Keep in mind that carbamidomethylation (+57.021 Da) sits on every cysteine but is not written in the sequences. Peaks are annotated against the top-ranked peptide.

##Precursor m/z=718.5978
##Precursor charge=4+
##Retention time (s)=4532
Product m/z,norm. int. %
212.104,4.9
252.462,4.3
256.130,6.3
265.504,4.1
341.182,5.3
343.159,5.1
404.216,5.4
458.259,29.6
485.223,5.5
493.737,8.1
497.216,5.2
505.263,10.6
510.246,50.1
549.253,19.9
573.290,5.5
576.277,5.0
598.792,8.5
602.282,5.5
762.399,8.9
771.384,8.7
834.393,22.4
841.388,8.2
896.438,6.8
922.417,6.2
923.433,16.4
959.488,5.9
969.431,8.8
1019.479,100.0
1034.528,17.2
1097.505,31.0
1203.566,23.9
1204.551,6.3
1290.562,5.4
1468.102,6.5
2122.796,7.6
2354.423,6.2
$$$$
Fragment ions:
212.10	internal NP
404.22	y4
485.22	b8(2+)
505.26	y5
510.25	y10(2+)
549.25	b9(2+)
598.79	b10(2+)
602.28	y12(2+)
762.40	y8
841.39	b7
922.42	y9
969.43	b8
1019.48	y10
1097.51	b9
1203.57	y12
Sequences that fit: {"LWTHTSDQQVSAISNPSPCASVTAEGK": "fairly high"}
Molecular formula: C121H191N35O44S
Monoisotopic mass: 2870.3505 Da
Precursor error: +4.0 ppm
Matched intensity: 61%
Backbone bonds with an ion: 10 of 26
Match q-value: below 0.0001
Protein's organism: Mus musculus
Precursor neutral mass: 2870.362 Da
Residues whose order the peaks leave open: L1-D7, S11-N15, P16-S17, A20-V22, A24-K27

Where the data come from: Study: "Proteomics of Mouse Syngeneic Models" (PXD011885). Sample organism: Mus musculus. Protease: trypsin. Instrument: Q Exactive; fragmentation: HCD.